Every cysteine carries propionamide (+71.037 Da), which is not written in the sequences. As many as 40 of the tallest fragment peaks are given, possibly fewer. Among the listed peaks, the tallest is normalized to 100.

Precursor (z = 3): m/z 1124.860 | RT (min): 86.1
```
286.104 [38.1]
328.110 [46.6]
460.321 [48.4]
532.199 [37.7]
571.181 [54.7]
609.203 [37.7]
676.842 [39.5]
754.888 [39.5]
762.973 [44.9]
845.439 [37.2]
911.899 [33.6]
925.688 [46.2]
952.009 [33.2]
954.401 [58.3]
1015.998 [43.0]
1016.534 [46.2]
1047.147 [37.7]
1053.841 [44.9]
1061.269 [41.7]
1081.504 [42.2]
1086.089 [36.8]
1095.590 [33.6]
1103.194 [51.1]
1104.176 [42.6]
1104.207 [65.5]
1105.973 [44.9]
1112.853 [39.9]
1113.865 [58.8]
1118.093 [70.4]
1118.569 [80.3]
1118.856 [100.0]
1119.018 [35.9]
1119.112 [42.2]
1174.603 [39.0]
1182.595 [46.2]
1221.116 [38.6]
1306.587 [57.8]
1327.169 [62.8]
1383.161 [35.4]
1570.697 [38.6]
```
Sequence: ESESCDCLQGFQ[Deamidated]LTHSLGGGTGSGM[Oxidation]GTLLISK (prob. 25%); ESESCDCLQGFQLTHSLGGGTGSGM[Oxidation]GTLLISK selected as M+1 (prob. 20%); ESESCDCLQ[Deamidated]GFQLTHSLGGGTGSGM[Oxidation]GTLLISK (prob. 5%)
Measured neutral mass: 3371.558 Da
Marked peaks (best match):
```
286.104 [38.1] <none>
328.110 [46.6] <b3-H2O>
460.321 [48.4] <y4>
532.199 [37.7] <none>
571.181 [54.7] <none>
609.203 [37.7] <none>
676.842 [39.5] <none>
754.888 [39.5] <none>
762.973 [44.9] <none>
845.439 [37.2] <none>
911.899 [33.6] <none>
925.688 [46.2] <none>
952.009 [33.2] <y20^2+>
954.401 [58.3] <none>
1015.998 [43.0] <none>
1016.534 [46.2] <y21^2+>
1047.147 [37.7] <none>
1053.841 [44.9] <none>
1061.269 [41.7] <none>
1081.504 [42.2] <none>
1086.089 [36.8] <none>
1095.590 [33.6] <none>
1103.194 [51.1] <none>
1104.176 [42.6] <none>
1104.207 [65.5] <none>
1105.973 [44.9] <none>
1112.853 [39.9] <none>
1113.865 [58.8] <none>
1118.093 [70.4] <none>
1118.569 [80.3] <y23^2+>
1118.856 [100.0] <prec-H2O^3+>
1119.018 [35.9] <none>
1119.112 [42.2] <none>
1174.603 [39.0] <none>
1182.595 [46.2] <y24^2+>
1221.116 [38.6] <none>
1306.587 [57.8] <none>
1327.169 [62.8] <none>
1383.161 [35.4] <none>
1570.697 [38.6] <none>
```

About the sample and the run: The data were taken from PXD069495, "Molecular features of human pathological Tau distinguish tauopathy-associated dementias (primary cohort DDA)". Organism of origin: Homo sapiens. Experimental condition: material: cerebral cortex; clinical group: Alzheimer disease; extract: sarkosyl-insoluble fraction. Cleavage enzyme: trypsin. Measurements were performed with timsTOF Pro as the instrument.